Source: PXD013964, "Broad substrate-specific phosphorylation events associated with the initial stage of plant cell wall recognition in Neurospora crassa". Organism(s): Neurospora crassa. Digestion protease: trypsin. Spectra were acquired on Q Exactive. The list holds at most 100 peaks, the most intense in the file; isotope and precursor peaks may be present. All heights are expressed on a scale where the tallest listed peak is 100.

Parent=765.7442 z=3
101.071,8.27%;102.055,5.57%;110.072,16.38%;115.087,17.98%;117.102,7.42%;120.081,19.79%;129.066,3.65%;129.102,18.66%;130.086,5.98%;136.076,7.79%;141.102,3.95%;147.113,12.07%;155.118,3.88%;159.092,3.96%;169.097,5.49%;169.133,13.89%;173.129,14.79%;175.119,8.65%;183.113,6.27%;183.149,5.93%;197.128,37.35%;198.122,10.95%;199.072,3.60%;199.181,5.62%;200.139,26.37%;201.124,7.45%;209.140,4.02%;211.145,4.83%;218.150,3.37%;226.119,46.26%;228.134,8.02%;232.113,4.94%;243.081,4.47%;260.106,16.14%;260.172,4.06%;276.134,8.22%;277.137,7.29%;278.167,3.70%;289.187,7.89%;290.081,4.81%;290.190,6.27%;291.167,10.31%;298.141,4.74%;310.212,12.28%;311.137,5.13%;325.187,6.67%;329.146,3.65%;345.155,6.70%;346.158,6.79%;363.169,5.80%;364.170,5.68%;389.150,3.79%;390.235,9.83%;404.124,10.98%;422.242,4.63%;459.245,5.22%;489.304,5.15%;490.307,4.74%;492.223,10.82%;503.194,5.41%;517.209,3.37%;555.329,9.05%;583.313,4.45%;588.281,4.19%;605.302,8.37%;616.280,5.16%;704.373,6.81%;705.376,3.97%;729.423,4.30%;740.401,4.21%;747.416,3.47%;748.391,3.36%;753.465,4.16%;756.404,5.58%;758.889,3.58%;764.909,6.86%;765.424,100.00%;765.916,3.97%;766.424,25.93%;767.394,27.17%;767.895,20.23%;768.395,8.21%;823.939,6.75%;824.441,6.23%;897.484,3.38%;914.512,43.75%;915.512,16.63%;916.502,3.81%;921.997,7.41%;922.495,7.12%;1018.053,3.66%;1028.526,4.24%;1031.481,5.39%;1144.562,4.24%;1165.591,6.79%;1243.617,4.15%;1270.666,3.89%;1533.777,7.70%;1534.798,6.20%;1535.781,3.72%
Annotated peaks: imm. Q 101.07, imm. H 110.07, y1-H2O 129.10, y1-NH3 130.09, y1 147.11, a2 200.14, b2 228.13, y3 291.17, internal-PVI 310.21, b3 325.19, y4 390.24, internal-PQPV 422.24, y7 753.47, y14-NH3++ 758.89, y14++ 767.39, y14++ isotope 767.90, y14++ 2nd isotope 768.40, y15++ 823.94, y15++ isotope 824.44, y17++ 922.00, y17++ isotope 922.50, y9 1028.53, y10 1165.59, y14 1533.78
Interpretation: NLPQPVIPASIHC[Carbamidomethyl]DHLIVGSK
Conf.: confident
Calculated monoisotopic mass: 2294.2205 Da
Error: -4.2 ppm
Explained intensity: 26%
Bonds covered: 11 of 20
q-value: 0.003
From protein: Aconitate hydratase, mitochondrial (NCU04280, Q1K789)
Taxon: Neurospora crassa
Neutral mass: 2294.211 Da
Peptide ends: one end was not made by the enzyme
Residues the ladder does not order: N1-L2, P5-V6, P8-I11, C13-D14, H15-I17, G19-S20